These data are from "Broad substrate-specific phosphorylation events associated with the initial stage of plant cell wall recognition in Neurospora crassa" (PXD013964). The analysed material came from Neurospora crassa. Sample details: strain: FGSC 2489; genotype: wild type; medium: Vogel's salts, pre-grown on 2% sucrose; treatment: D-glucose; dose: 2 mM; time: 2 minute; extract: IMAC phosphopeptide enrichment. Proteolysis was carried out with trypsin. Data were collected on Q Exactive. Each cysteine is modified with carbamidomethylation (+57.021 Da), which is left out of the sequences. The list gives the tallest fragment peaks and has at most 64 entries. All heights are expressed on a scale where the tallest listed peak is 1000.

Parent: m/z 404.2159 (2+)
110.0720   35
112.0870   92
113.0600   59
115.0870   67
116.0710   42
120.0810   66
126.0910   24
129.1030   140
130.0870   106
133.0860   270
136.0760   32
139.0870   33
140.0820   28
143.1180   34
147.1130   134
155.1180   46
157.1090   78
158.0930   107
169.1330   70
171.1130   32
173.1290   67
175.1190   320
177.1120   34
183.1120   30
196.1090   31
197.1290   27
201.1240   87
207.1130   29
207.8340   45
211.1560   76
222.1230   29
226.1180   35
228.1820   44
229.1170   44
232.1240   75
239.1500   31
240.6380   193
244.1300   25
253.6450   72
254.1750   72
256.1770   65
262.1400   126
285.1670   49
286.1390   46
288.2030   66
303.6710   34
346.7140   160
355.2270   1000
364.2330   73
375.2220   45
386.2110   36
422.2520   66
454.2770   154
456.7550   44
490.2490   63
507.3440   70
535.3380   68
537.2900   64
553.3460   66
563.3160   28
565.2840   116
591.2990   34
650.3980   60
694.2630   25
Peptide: FPTSLDK
Confidence: fair, 80%
Alternative assignments: other (speculative, 20%)
Annotation: 129.1030 is y1-H2O, 147.1130 is y1, 262.1400 is y2, 130.0870 is y1-NH3, 120.0810 is imm F, 375.2220 is y3, 244.1300 is y2-H2O